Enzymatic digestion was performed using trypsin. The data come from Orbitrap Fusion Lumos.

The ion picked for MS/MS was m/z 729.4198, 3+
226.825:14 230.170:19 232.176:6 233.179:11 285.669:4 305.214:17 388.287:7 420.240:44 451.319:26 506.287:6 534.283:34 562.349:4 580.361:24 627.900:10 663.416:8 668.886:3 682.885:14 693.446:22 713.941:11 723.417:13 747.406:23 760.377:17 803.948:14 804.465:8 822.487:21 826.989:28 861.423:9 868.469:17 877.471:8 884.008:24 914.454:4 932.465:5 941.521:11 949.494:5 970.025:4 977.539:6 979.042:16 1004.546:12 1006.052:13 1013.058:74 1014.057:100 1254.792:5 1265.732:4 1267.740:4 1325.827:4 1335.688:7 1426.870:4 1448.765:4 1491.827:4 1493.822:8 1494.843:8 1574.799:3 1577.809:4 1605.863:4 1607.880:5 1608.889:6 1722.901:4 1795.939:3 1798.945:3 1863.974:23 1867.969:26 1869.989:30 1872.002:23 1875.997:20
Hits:
1. [+304.2071]-DNPETAK[+304.2071]EIEK[+304.2071], 0.99
Elemental formula: C77[13C]21H163N17[15N]6O31
Theoretical neutral mass: 2185.2412 Da
Intensity explained: 44%
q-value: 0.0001
Residues whose order the peaks leave open: P3-E4
Matched peaks:
226.825 14 n/a
230.170 19 n/a
232.176 6 n/a
233.179 11 n/a
285.669 4 n/a
305.214 17 tag ion
388.287 7 n/a
420.240 44 b1
451.319 26 y1
506.287 6 a2
534.283 34 b2
562.349 4 y2-18
580.361 24 y2
627.900 10 y5^2+
663.416 8 y6^2+
668.886 3 n/a
682.885 14 b7^2+
693.446 22 y3
713.941 11 y7^2+
723.417 13 prec-18^3+
747.406 23 b8^2+
760.377 17 b4
803.948 14 b9^2+
804.465 8 n/a
822.487 21 y4
826.989 28 y9^2+
861.423 9 b5
868.469 17 b10^2+
877.471 8 n/a
884.008 24 y10^2+
914.454 4 b6-18
932.465 5 b6
941.521 11 n/a
949.494 5 n/a
970.025 4 n/a
977.539 6 n/a
979.042 16 n/a
1004.546 12 n/a
1006.052 13 n/a
1013.058 74 n/a
1014.057 100 n/a
1254.792 5 y5
1265.732 4 n/a
1267.740 4 n/a
1325.827 4 y6
1335.688 7 n/a
1426.870 4 y7
1448.765 4 n/a
1491.827 4 n/a
1493.822 8 n/a
1494.843 8 n/a
1574.799 3 n/a
1577.809 4 n/a
1605.863 4 n/a
1607.880 5 n/a
1608.889 6 n/a
1722.901 4 n/a
1795.939 3 n/a
1798.945 3 n/a
1863.974 23 n/a
1867.969 26 n/a
1869.989 30 n/a
1872.002 23 n/a
1875.997 20 n/a